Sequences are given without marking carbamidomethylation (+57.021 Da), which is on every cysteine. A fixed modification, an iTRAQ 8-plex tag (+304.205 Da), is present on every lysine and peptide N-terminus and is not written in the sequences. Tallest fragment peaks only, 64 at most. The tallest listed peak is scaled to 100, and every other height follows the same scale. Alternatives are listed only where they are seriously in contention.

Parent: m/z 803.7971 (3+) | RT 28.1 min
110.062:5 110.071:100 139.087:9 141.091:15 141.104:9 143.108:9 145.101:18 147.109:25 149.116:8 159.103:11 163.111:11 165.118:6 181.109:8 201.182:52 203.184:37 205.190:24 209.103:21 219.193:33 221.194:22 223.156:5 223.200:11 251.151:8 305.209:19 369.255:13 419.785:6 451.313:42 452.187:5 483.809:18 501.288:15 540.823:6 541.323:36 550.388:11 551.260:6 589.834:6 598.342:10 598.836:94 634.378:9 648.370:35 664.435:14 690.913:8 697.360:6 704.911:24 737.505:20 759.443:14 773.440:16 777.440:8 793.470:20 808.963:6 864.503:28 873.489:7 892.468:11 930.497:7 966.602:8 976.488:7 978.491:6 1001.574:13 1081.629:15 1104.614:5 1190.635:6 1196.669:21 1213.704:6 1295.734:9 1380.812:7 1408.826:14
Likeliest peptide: KTQN(deam)DVLHAENVK, 0.99
Theoretical neutral mass: 2408.3792 Da
Mass error: -4.0 ppm
Protein: Radixin (RDX, A0A452FA94)
Stretches of unproven order: none
Peaks accounted for: y1 451.313 | y2 550.388 | y3 664.435 | y4 793.470 | y5 864.503 | y6 1001.574 | y6 2+ 501.288 | y8 1213.704 | b1 737.505 | b1 2+ 369.255 | b2 2+ 419.785 | b3 966.602 | b3 2+ 483.809 | b4 1081.629 | b4 2+ 541.323 | b5 1196.669 | b5 2+ 598.836 | b6 1295.734 | b6 2+ 648.370 | b7 1408.826 | b7 2+ 704.911 | b8 2+ 773.440 | b9 2+ 808.963 | b10 2+ 873.489 | b11 2+ 930.497 | b5-H2O 2+ 589.834 | int HA-CO 181.109 | int HA 209.103 | int LH-CO 223.156 | int LH 251.151 | int HAEN 452.187 | Imm-H 110.071 | whole tag 305.209

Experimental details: Source organism: Capra hircus. Conditions of this sample: strain: Anhui white goat; material: ovary; itraq mix: prepubertal and pubertal ovaries. For digestion, trypsin was used. Which instrument? Q Exactive HF.